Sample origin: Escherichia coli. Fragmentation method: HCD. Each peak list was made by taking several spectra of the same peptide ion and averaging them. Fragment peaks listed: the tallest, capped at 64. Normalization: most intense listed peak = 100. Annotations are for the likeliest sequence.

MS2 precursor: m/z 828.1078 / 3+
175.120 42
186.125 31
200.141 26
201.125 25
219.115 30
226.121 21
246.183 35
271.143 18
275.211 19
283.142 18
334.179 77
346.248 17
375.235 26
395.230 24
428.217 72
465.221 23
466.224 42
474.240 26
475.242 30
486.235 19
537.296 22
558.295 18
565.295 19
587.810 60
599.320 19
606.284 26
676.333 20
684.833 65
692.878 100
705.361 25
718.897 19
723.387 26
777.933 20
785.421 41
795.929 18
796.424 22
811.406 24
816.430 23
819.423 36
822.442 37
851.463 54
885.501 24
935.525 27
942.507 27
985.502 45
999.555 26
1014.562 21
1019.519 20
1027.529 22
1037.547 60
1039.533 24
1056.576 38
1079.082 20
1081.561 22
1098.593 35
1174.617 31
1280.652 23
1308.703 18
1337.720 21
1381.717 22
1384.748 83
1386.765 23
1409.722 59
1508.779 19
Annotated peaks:
y2 +KK: 275.211
y3 +A: 346.248
y8: 851.463
y9 +W: 1037.547
y10 +H: 1174.617
y10^2: 587.810
y12 +PI: 1384.748
y12^2: 692.878
y14^2 +GI: 777.933
y17^2 +DTI: 942.507
y19^2 +DI: 1056.576
b5: 486.235
b6 +I: 599.320
b10: 985.502
b11 +I: 1098.593
b14^2 +PIH: 723.387
b15^2 +W: 816.430
b19^2: 1019.519
b11-NH3: 1081.561
parent-NH3^3: 822.442
Interpretation: ANGKDIDTIGIPIHWGYEGVAKK
ID confidence: 0.99
Modifications: none
Formula: C113H176N30O33
Share of listed intensity explained: 37%
Bonds covered: 12 of 22
Protein match: Formate dehydrogenase-O major subunit (fdoG, P32176)
Residues: 963-985